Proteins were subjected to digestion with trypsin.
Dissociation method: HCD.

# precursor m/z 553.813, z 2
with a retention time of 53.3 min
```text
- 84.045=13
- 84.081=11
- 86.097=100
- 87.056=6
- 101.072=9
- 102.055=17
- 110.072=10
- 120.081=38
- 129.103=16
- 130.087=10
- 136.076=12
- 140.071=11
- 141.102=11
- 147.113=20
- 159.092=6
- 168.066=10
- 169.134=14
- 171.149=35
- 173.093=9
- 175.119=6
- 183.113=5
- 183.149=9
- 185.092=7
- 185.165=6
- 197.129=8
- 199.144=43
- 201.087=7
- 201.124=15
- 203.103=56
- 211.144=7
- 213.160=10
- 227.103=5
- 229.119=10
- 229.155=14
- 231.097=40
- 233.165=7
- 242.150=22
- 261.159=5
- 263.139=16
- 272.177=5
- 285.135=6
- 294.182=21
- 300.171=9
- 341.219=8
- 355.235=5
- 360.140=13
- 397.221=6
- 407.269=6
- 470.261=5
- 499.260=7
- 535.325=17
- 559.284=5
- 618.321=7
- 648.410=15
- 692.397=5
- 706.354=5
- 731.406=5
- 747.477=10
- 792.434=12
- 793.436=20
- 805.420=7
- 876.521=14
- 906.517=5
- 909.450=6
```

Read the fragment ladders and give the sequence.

Precursor m/z = 553.813, charge = 2+, neutral mass = 1105.611 Da.

The y series goes from the C-terminus, and its starting value is water plus a proton (19.018):
y1 147.113: +128.095 = K
y2 294.182: +147.069 = F
y3 407.269: +113.087 = L/I
y? 535.325: +128.056 = a gap (could be Q, or A + G, in either order)
y? 648.410: +113.085 = L/I
y? 747.477: +99.067 = V
y? 876.521: +129.044 = E
From: last y ion; to: whole peptide (MH+); difference: 230.10 = a gap (could be E + T, or M + V, in either order)

Here is the b series, read from the N-terminus and starting from a proton (1.007):
b2 231.097: +230.090 = a gap (could be E + T, or M + V, in either order)
b3 360.140: +129.043 = E

Sequence with mass gaps: <230.090>EVL<128.056>LFK. Any L could be I.

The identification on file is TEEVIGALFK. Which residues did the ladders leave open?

TE accounts for the 230.090 gap (calc. 230.090).
GA accounts for the 128.056 gap (calc. 128.059).
Its calculated mass is 1105.602 Da, and the precursor gives 1105.611.

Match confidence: fairly confident
Peak annotations:
m/z 84.045: imm(E-H2O)
m/z 84.081: imm(K-NH3)
m/z 86.097: imm(L/I)
m/z 102.055: imm(E)
m/z 120.081: imm(F)
m/z 129.103: y1-H2O
m/z 130.087: y1-NH3
m/z 147.113: y1
m/z 185.165: VI-CO internal
m/z 201.124: EV-CO internal
m/z 203.103: a2
m/z 213.160: VI internal
m/z 229.119: EV internal
m/z 231.097: b2
m/z 233.165: LF-CO internal
m/z 242.150: IGA internal
m/z 261.159: LF internal
m/z 294.182: y2
m/z 341.219: VIGA internal
m/z 355.235: IGAL internal
m/z 360.140: b3
m/z 407.269: y3
m/z 535.325: y5
m/z 648.410: y6
m/z 747.477: y7
m/z 876.521: y8